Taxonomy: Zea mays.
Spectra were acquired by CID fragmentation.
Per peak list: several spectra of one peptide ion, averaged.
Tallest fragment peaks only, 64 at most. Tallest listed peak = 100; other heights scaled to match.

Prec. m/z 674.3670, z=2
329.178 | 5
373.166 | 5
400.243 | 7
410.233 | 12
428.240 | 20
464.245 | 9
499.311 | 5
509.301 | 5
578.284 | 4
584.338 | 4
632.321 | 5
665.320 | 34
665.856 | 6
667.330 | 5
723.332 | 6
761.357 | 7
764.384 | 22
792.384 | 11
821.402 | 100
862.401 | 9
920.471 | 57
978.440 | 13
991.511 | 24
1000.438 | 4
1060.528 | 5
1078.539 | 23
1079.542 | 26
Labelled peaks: y4 = 464.245; y5 = 578.284; y6 = 665.320; y7 = 764.384; y8 = 821.402; y9 = 920.471; y10 = 991.511; y11 = 1078.539; b5 = 428.240; b7 = 584.338; y11-18 = 1060.528; b5-18 = 410.233; b6-18 = 509.301; precursor-17(2+) = 665.856; y11 M+1 = 1079.542
What it could be:
1. GLVSAVGVSNYGPK (0.99)
Modified residues: none | Chemical formula: C60H98N16O19 | Theoretical neutral mass: 1346.7194 Da | Bonds covered: 8 of 13